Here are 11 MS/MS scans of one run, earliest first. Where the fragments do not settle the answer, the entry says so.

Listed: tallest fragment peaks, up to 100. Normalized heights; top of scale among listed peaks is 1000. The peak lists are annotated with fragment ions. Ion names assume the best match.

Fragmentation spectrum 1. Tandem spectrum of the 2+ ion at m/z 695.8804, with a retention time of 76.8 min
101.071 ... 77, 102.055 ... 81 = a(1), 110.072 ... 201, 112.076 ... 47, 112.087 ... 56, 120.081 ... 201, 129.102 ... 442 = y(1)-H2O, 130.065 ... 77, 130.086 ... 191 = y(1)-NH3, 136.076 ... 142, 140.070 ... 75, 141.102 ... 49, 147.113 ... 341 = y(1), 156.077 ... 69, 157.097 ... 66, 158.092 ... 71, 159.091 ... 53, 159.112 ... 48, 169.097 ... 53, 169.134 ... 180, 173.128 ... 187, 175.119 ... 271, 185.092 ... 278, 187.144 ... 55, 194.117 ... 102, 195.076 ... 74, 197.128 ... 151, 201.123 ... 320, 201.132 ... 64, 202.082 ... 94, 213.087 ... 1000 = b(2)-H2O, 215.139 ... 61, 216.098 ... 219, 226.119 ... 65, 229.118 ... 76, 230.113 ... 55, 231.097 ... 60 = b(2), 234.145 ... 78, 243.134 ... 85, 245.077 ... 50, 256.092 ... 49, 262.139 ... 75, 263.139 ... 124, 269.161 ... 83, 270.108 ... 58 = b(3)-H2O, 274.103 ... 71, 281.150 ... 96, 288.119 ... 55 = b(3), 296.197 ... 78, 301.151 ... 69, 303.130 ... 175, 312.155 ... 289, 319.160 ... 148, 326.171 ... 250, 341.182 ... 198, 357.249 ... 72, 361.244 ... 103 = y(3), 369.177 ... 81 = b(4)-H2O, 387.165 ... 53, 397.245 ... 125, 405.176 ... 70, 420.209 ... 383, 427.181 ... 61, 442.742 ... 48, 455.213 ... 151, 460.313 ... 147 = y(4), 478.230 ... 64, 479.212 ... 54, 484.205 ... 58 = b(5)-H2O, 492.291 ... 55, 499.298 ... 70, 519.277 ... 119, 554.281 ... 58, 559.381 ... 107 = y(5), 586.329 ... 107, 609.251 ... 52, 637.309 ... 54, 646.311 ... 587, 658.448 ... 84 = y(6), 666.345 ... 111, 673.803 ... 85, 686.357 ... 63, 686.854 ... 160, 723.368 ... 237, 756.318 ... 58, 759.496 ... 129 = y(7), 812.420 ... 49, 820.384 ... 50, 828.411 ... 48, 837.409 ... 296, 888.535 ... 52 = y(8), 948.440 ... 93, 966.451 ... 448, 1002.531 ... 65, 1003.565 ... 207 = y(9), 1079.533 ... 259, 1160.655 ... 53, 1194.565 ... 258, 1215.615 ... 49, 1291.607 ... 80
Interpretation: ETGVDETVVVTLK with an M+1 precursor
Posterior probability: 99%
Cleavages seen: 10 of 12

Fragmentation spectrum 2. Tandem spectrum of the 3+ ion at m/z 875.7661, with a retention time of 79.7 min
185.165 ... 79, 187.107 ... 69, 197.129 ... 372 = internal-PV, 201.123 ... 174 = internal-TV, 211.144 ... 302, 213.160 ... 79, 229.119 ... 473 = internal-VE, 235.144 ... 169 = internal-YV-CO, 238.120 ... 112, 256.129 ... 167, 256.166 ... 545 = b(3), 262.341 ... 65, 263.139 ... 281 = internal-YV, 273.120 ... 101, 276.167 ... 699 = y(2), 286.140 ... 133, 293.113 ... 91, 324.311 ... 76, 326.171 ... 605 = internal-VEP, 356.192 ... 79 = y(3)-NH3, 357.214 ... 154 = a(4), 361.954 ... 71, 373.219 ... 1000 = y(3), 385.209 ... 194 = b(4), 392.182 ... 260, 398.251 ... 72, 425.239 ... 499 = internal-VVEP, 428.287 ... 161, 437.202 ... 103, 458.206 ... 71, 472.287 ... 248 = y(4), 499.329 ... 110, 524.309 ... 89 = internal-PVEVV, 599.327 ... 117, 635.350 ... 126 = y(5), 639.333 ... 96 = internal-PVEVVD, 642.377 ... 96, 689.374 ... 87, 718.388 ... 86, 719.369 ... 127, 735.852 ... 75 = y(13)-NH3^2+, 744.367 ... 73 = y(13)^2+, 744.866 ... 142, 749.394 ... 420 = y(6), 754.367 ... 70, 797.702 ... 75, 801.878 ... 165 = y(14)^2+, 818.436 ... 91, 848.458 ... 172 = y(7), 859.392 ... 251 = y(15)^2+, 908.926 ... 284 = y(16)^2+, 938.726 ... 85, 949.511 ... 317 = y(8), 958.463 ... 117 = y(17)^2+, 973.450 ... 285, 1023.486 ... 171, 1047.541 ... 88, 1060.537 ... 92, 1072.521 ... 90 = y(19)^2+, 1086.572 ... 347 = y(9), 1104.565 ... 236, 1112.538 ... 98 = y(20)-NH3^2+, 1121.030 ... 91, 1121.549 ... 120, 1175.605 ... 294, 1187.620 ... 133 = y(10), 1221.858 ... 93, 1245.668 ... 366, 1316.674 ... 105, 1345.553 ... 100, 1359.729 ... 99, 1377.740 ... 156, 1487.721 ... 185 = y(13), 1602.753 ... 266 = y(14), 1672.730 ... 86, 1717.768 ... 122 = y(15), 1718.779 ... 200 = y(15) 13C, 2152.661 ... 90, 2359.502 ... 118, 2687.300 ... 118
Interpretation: GVVEPVEVVDN[Deamidated]GDQTHTVNYVPTR
Posterior probability: 98%
Cleavages seen: 17 of 23

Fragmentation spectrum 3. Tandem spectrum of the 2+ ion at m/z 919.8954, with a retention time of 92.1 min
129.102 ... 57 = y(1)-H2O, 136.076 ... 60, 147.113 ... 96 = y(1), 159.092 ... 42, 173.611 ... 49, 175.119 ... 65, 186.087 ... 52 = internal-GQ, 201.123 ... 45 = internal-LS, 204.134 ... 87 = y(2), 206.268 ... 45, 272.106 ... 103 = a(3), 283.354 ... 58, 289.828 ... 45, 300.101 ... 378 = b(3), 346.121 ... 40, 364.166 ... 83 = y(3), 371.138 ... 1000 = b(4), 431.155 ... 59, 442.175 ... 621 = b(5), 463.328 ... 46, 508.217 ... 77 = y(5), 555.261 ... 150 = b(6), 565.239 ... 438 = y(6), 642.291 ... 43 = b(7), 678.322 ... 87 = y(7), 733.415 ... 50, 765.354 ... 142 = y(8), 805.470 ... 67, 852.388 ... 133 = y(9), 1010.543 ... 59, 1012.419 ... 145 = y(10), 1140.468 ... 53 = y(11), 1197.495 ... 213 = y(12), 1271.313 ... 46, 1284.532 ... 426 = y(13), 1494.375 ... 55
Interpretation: C[Pyro-carbamidomethyl]GVAALSGQC[Carbamidomethyl]SSLGGSC[Carbamidomethyl]GK
Posterior probability: 70%

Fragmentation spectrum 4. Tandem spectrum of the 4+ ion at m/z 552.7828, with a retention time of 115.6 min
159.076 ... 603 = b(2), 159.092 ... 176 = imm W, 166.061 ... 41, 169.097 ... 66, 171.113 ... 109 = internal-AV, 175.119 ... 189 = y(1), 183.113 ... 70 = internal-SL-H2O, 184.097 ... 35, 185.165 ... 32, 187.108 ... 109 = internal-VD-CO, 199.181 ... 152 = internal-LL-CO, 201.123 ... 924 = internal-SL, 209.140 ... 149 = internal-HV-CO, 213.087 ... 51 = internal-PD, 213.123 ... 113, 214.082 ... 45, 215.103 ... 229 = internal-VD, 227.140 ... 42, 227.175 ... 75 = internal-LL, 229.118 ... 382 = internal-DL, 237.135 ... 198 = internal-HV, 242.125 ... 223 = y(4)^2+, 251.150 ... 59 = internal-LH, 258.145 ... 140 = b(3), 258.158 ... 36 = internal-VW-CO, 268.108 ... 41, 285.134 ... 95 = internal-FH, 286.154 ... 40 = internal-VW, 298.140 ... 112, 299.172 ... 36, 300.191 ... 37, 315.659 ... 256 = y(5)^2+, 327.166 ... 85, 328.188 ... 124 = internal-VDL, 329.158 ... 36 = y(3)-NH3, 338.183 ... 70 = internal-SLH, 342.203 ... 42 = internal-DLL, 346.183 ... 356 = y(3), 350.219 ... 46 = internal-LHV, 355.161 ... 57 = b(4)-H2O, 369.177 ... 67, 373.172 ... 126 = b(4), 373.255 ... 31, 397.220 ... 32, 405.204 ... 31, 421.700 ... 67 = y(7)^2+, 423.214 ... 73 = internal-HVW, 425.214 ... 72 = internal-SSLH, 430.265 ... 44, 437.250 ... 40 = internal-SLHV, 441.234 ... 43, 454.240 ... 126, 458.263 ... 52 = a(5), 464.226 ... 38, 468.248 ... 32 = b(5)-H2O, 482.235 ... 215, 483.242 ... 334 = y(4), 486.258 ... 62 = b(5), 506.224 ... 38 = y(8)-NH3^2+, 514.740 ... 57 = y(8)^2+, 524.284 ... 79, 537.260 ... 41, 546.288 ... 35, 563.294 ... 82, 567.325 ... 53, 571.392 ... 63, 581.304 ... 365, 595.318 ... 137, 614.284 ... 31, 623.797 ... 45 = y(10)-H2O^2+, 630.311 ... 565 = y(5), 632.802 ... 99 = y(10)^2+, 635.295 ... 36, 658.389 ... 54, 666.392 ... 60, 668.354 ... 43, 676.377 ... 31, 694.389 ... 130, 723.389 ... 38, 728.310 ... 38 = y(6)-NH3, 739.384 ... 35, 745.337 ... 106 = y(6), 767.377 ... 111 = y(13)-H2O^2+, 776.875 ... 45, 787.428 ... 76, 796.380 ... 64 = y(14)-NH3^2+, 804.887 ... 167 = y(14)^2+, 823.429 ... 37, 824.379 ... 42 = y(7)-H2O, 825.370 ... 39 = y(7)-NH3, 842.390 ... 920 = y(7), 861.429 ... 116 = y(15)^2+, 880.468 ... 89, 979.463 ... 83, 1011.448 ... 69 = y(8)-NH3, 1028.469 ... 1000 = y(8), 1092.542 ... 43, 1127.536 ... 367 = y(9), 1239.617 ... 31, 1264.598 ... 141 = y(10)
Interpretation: SAVDLLGSSLHVWPDFHGNR with an M+1 precursor
Posterior probability: 99%
Cleavages seen: 14 of 19

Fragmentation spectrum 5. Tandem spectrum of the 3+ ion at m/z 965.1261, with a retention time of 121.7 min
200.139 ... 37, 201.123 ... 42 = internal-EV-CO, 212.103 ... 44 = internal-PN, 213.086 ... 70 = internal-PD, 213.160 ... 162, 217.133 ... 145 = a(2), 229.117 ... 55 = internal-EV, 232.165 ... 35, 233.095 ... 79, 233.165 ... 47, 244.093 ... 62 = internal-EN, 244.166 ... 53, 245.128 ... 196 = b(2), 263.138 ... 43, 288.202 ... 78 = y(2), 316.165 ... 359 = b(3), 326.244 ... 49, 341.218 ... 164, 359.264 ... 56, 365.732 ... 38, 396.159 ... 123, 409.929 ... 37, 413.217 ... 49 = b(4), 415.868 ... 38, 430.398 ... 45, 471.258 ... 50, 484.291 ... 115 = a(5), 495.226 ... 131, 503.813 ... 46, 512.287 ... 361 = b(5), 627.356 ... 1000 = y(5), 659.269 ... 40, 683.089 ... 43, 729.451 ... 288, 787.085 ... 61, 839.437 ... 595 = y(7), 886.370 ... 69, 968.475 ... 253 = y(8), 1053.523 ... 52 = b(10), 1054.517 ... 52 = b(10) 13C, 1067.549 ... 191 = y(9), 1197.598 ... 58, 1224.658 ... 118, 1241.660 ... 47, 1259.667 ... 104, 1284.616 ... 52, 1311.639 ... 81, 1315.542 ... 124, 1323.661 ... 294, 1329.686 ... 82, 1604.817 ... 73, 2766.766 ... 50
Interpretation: PFAPVPC[Carbamidomethyl]GNLTENWNEVEPDPNQLR
Posterior probability: 90%
Cleavages seen: 10 of 24

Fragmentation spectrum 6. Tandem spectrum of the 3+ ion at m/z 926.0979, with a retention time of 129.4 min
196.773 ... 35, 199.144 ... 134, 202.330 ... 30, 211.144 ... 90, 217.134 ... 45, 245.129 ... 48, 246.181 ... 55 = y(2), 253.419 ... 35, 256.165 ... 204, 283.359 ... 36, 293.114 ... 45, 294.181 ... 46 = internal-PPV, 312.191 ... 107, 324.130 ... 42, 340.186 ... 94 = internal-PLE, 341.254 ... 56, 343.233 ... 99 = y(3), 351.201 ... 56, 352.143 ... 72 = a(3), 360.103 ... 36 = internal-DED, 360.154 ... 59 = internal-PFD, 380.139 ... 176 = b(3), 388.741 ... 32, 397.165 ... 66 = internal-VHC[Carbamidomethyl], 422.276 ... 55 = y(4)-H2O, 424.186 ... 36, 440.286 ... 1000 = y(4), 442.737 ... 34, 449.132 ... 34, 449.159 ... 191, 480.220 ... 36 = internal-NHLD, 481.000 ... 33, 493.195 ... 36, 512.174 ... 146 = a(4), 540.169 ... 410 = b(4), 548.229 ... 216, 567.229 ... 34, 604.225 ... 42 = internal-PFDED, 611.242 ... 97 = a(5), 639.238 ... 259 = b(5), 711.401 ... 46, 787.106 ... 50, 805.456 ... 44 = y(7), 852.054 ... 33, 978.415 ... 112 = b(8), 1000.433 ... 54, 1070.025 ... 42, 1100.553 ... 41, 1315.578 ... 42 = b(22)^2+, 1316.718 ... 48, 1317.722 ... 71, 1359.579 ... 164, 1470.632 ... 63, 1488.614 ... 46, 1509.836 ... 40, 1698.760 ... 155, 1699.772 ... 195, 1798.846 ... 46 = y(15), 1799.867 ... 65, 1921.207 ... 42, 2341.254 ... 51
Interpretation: C[Pyro-carbamidomethyl]VHC[Carbamidomethyl]VPLEPFDEDYLNHLDPPVK
Posterior probability: 40%

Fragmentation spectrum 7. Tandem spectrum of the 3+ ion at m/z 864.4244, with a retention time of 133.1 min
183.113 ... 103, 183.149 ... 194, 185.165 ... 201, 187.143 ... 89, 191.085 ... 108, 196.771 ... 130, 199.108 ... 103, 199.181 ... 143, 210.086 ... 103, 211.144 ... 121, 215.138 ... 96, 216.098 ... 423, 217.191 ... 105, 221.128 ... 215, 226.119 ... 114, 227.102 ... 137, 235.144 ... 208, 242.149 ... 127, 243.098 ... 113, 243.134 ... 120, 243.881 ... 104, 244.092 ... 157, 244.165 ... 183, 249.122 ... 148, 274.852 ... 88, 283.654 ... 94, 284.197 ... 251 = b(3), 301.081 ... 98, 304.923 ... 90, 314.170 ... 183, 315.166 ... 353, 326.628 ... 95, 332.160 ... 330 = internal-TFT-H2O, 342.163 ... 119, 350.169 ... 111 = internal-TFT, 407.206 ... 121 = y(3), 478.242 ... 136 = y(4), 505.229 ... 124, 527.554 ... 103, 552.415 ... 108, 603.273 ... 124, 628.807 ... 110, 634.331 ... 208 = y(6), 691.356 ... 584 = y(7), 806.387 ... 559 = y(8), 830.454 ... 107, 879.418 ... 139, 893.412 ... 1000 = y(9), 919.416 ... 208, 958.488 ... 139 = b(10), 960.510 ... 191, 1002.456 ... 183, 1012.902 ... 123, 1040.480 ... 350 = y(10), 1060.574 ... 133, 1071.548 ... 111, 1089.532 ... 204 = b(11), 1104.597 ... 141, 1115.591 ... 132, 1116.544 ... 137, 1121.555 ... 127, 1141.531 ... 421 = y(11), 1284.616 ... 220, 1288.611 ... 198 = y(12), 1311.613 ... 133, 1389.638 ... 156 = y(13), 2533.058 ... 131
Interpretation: AVLPTSSSSQMITFTFSN[Deamidated]GGVATMR
Posterior probability: 99%
Cleavages seen: 13 of 24

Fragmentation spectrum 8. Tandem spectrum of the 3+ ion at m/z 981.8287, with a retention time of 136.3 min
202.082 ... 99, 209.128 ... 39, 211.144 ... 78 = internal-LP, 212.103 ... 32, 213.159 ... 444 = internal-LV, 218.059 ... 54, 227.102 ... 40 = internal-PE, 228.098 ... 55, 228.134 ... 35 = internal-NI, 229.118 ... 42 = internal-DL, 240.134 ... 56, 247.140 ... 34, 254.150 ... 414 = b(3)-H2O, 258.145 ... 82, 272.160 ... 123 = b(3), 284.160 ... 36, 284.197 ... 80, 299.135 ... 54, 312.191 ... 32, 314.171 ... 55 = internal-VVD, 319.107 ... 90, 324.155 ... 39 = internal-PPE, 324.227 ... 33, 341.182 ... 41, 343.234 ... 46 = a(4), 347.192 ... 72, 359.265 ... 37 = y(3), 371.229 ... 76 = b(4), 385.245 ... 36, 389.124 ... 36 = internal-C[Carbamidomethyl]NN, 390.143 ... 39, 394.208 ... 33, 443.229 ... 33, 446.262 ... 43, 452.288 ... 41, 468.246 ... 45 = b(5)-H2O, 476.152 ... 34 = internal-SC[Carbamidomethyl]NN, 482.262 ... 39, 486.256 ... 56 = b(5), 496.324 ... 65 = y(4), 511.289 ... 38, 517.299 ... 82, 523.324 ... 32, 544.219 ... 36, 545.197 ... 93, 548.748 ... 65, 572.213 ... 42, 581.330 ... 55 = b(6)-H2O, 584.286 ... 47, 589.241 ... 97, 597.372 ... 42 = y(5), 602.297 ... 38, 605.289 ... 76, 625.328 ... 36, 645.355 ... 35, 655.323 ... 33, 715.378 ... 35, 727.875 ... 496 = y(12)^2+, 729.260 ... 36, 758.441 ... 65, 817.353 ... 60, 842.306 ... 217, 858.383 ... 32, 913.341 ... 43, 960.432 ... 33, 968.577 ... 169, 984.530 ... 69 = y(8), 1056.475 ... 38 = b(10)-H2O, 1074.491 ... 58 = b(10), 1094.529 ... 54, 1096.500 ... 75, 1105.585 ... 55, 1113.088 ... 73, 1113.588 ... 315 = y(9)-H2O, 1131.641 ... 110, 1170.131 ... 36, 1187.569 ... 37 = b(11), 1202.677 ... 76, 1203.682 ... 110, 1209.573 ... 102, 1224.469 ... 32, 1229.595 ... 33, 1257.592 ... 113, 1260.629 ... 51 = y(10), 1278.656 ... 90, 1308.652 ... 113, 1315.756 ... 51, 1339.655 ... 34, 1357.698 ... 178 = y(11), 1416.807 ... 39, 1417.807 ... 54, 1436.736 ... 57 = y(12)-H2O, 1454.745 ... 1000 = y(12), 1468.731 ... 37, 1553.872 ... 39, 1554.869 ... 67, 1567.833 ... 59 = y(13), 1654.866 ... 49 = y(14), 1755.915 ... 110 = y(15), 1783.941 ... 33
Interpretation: ATVVDLSC[Carbamidomethyl]NNITSLPPEFC[Carbamidomethyl]NLTHLVK with an M+1 precursor
Posterior probability: 90%
Cleavages seen: 14 of 25

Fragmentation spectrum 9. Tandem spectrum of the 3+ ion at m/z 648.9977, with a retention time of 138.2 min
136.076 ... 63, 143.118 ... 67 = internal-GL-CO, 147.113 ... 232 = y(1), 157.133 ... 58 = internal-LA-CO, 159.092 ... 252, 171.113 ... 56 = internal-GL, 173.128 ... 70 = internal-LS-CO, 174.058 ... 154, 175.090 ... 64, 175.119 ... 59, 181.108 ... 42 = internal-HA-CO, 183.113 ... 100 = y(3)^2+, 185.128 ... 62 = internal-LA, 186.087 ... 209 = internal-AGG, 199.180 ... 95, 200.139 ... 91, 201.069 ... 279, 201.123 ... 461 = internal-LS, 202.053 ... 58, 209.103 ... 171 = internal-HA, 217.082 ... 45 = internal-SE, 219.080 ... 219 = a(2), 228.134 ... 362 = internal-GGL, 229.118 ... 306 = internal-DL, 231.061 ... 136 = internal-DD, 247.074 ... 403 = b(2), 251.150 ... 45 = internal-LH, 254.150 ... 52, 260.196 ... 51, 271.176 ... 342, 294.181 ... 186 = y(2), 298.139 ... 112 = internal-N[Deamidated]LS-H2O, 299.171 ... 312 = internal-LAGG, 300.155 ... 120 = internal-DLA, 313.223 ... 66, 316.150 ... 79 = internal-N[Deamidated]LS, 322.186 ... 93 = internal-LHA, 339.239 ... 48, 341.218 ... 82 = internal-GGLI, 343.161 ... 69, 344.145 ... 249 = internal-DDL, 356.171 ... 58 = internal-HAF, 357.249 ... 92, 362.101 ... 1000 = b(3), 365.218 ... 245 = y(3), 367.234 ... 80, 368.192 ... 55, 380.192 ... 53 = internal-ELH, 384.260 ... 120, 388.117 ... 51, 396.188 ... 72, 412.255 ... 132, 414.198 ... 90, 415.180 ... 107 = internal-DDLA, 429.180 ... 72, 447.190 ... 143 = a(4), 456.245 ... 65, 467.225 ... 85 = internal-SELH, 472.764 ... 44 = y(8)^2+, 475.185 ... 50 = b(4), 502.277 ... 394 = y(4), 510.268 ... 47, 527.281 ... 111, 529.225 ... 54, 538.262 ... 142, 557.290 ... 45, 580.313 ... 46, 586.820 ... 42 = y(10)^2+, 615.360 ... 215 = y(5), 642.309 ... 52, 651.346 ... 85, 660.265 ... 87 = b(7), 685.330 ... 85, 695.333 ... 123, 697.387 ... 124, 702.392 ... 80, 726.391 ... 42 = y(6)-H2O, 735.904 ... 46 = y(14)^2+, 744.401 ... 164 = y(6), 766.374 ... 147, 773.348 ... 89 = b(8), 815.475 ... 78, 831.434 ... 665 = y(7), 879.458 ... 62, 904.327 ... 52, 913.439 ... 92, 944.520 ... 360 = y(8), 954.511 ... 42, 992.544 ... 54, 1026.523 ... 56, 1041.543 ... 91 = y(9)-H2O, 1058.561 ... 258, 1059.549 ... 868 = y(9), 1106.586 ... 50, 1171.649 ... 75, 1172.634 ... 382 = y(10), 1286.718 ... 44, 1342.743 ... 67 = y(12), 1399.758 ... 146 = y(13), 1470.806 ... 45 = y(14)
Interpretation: MDDLAGGLIN[Deamidated]LSELHAFK
Posterior probability: 98%
Cleavages seen: 16 of 17

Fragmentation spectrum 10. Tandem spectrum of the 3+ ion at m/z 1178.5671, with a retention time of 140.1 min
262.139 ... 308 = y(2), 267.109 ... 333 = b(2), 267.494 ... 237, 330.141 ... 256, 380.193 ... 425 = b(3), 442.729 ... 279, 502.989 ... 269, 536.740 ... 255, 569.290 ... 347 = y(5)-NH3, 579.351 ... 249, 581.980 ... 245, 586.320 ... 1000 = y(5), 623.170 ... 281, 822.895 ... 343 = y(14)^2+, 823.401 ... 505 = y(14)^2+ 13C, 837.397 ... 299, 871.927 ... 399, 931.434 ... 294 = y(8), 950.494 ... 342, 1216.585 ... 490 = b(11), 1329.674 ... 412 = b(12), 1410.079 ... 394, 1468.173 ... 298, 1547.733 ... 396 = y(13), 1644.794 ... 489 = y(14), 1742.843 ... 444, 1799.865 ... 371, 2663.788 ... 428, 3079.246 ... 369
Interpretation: EHLPPPSEDTLILMC[Carbamidomethyl]GPPPMIQFAC[Carbamidomethyl]NPNLDK with an M+2 precursor
Posterior probability: 90%
Cleavages seen: 9 of 30

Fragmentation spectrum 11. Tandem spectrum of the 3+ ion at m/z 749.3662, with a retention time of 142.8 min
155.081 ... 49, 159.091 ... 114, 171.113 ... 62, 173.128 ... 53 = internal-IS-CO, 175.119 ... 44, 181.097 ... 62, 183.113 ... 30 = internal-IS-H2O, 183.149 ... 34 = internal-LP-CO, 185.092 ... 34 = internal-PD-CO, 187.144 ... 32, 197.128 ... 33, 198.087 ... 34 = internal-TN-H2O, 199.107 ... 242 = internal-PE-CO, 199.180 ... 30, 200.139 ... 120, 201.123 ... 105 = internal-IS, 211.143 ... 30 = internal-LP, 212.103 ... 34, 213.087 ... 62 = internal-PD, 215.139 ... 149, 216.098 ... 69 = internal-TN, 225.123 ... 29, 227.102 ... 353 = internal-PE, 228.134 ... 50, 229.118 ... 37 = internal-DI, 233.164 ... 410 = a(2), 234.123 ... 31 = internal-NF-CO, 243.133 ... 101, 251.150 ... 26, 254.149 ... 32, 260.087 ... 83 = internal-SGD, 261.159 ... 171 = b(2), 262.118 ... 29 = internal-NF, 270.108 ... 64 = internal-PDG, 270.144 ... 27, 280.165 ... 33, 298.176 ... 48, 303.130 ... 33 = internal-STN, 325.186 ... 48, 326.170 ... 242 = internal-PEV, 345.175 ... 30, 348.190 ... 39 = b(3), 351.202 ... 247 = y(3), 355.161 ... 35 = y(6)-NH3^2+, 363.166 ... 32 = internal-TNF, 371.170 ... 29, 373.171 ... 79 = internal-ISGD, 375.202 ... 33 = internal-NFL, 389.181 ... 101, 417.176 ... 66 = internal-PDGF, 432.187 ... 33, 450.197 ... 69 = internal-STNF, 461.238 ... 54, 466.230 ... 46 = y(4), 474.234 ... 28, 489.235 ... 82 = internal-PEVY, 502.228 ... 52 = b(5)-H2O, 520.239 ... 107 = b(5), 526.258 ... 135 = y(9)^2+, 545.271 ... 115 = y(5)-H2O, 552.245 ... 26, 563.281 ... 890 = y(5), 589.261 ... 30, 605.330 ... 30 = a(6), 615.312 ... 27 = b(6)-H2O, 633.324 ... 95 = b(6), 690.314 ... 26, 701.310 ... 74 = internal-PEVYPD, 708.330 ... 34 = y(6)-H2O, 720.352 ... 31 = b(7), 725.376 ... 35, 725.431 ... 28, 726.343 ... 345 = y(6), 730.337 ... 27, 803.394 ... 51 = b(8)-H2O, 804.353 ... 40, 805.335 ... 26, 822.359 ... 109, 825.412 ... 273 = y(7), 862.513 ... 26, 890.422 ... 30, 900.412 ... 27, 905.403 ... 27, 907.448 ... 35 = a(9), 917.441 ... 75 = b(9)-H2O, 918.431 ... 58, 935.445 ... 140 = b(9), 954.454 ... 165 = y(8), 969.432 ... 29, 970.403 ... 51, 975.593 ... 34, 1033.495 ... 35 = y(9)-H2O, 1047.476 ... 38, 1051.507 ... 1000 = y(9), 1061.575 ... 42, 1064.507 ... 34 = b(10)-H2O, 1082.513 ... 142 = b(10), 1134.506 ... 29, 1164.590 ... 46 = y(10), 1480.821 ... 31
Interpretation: FISGDISTNFLPEVYPDGFK
Posterior probability: 90%
Cleavages seen: 14 of 19

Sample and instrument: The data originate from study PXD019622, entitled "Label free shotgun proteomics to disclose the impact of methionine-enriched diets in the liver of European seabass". The origin of the sample is Dicentrarchus labrax. Sample details: material: liver; time: 85 days of feeding. The digestion used trypsin. Instrument used: Q Exactive.